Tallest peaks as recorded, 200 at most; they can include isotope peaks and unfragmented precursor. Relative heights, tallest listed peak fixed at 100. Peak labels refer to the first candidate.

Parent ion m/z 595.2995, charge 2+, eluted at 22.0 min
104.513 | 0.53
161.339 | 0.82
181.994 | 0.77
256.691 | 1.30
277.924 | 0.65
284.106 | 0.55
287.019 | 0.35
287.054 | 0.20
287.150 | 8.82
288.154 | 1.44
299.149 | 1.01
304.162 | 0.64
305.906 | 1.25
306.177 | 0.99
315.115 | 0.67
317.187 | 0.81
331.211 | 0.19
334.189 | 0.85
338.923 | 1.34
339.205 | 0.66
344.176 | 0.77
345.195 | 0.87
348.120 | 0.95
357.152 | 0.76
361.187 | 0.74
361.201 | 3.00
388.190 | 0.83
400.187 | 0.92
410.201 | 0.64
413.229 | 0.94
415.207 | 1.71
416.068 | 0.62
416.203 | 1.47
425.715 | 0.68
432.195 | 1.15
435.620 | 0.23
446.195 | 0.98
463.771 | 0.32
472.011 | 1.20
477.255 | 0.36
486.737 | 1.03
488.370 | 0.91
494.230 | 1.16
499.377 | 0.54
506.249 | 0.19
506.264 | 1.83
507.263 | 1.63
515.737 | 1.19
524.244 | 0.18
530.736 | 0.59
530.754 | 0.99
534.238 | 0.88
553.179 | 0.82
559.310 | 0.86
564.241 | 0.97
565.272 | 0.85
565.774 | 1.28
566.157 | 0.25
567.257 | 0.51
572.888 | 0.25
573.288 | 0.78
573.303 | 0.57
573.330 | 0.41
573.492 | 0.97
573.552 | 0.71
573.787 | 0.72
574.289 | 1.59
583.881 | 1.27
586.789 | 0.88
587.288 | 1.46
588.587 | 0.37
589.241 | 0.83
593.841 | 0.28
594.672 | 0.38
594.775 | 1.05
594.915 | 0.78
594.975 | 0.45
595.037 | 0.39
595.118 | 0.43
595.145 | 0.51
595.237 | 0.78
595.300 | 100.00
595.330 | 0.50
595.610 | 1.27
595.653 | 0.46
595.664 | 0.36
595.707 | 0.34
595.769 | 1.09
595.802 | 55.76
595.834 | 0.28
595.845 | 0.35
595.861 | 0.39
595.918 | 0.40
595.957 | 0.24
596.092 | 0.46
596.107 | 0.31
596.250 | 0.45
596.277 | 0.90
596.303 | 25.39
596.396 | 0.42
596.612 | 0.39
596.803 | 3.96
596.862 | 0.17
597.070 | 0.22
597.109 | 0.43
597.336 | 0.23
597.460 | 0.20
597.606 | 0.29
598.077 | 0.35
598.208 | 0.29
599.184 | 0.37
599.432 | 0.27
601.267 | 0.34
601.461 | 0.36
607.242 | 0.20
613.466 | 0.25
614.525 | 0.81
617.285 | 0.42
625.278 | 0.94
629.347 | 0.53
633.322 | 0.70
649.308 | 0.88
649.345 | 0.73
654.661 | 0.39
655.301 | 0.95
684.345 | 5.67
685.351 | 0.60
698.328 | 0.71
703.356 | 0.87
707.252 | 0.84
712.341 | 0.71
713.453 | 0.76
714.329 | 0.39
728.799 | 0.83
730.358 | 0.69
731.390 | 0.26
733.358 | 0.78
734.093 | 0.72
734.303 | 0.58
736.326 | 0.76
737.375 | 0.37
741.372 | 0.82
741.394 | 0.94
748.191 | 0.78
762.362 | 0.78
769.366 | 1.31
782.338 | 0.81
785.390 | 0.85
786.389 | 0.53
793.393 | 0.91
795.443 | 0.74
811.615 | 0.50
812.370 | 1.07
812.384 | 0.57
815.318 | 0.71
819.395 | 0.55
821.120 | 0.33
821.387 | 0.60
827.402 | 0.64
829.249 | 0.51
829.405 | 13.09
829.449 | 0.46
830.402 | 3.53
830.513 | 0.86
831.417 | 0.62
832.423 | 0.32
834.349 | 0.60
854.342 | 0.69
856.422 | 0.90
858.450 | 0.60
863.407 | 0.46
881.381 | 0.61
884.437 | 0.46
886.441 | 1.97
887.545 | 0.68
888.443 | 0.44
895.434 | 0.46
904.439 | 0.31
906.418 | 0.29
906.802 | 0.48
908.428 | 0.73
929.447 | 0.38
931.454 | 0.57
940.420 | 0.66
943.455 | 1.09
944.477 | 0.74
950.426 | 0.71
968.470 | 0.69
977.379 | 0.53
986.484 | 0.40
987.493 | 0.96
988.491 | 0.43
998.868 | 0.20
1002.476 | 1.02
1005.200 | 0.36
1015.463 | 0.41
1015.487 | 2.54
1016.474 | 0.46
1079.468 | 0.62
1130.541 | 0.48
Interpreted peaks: 304.162 y(2) | 344.176 b(2)-NH3 | 361.201 b(2) | 388.190 y(3)-NH3 | 415.207 y(7) 2+ | 506.264 y(4) | 586.789 prec-NH3 2+ | 595.300 prec 2+ | 617.285 y(5)-H2O | 684.345 b(5) | 685.351 b(5) 13C | 714.329 y(6)-H2O | 785.390 b(6) | 786.389 b(6) 13C | 812.370 y(7)-NH3 | 829.405 y(7) | 830.402 y(7) 13C | 858.450 a(7) | 886.441 b(7) | 968.470 y(8)-NH3 | 987.493 a(8) | 988.491 a(8) 13C | 1015.487 b(8)
Candidate: [+57.0215]-FRPPETTER 45%; alternatively none of these 55%

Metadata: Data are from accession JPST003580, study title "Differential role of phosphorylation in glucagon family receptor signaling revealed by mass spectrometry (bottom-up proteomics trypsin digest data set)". Sample origin: Homo sapiens. The sample: strain: FreeStyle 293-F; material: cells; treatment: vehicle (DMSO); time: 10 min. enzyme=trypsin.